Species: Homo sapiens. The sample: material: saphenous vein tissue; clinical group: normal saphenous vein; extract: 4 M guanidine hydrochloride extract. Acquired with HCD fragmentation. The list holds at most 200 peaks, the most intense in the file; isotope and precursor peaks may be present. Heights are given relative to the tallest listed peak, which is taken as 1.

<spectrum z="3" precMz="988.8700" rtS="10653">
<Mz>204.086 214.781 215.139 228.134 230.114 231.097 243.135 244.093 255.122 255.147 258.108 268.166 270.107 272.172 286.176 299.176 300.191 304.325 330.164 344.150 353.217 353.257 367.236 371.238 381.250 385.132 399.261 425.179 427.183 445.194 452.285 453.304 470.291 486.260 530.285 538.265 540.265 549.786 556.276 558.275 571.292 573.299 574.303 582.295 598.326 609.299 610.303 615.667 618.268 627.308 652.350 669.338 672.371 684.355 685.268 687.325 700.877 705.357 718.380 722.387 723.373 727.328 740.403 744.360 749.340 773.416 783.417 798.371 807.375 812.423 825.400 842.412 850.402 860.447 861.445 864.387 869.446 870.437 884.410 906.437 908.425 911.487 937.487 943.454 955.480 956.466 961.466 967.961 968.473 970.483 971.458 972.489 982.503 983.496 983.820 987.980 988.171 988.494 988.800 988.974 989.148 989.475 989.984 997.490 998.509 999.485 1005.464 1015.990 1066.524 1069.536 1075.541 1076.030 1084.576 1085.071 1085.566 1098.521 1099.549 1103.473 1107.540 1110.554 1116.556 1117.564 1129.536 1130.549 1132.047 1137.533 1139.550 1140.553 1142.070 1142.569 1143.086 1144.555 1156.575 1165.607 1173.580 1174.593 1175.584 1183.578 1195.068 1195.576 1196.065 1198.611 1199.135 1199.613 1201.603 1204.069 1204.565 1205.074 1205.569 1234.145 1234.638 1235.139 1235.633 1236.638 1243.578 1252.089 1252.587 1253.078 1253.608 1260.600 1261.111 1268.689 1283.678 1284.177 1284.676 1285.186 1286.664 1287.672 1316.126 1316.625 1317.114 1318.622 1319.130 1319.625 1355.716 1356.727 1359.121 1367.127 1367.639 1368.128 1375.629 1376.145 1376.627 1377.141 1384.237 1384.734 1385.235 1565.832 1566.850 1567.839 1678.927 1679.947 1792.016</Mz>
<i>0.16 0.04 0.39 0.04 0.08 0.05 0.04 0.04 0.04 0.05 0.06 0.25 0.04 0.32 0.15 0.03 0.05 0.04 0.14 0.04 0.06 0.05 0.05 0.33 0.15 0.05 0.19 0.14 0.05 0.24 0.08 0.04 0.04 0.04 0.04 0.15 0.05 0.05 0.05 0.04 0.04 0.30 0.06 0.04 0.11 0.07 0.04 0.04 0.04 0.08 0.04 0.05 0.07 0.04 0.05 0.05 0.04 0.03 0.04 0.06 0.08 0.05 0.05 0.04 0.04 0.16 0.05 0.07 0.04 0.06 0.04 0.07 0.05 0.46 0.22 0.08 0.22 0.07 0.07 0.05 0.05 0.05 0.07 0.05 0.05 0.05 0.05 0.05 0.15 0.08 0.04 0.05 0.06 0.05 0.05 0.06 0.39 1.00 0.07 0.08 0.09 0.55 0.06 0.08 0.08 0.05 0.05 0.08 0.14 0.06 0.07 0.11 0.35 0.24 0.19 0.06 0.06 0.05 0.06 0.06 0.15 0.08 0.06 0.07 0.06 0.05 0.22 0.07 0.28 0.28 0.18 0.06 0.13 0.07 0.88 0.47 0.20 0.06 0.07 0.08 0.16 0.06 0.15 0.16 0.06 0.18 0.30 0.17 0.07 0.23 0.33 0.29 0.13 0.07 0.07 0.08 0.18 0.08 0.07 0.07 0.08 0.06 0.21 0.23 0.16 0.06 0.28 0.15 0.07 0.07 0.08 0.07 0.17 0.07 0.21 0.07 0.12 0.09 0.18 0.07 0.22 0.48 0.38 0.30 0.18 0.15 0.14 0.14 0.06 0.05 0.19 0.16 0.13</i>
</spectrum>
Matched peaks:
y2	272.172
y3	371.238
y4	486.260
y5	573.299
y6	672.371
y7	773.416
y8	860.447
y10	1116.556
y11	1173.580
y12	1286.664
y20++	1084.576
y21++	1142.070
y22++	1198.611
y23++	1234.145
y24++	1283.678
b3	286.176
b4	399.261
b12	1268.689
b13	1355.716
b15	1565.832
b15++	783.417
b16	1678.927
b17	1792.016
y2-NH3	255.147
y5-NH3	556.276
y9-H2O	970.483
y10-NH3	1099.549
y10-H2O++	549.786
y11-NH3	1156.575
y20-H2O++	1075.541
b3-H2O	268.166
b4-H2O	381.250
b14-NH3++	718.380
internal VSI	300.191
y5 13C	574.303
y8 13C	861.445
y20++ 13C	1085.071
y20++ 13C2	1085.566
y10 13C	1117.564
y21++ 13C	1142.569
y11 13C	1174.593
y23++ 13C	1234.638
y23++ 13C2	1235.139
y23++ 13C3	1235.633
y24++ 13C	1284.177
y24++ 13C2	1284.676
y24++ 13C3	1285.186
y12 13C	1287.672
b13 13C	1356.727
Suggested sequence: VVSIVALN[Deamidated]GREESPLLIGQQSTVSDVPR - 0.99
Modifications: deamidation on N8
Elemental formula: C128H218N36O44
Precursor mass error: -1.5 ppm
Cleavages seen: 19 of 27
Source protein: Fibronectin (FN1, P02751)
Neutral mass: 2963.588 Da
Order taken from the database: V1-S3, G9-E12, P14-L15, P27-R28